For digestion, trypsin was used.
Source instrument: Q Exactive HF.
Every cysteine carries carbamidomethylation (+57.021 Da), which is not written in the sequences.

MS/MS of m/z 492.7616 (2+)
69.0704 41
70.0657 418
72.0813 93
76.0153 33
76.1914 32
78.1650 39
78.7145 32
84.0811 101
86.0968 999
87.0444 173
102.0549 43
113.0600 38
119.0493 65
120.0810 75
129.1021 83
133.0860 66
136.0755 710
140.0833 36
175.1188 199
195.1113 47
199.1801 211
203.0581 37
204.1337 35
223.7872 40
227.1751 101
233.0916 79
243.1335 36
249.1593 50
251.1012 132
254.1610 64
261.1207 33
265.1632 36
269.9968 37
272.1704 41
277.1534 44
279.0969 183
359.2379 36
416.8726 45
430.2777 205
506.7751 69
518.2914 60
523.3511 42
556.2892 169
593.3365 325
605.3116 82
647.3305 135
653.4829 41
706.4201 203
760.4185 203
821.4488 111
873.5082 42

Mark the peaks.
175.1188 (y1+ +R) | 359.2379 (y3+ +LA) | 430.2777 (y4+ +A) | 593.3365 (y5+ +Y) | 706.4201 (y6+ +I) | 821.4488 (y7+ +D) | 279.0969 (b2+ +YD) | 251.1012 (a2+) | 249.1593 (internal-IY-CO) | 277.1534 (internal-IY) | 86.0968 (immonium L/I) | 136.0755 (immonium Y)

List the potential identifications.
YDIYALAR, firm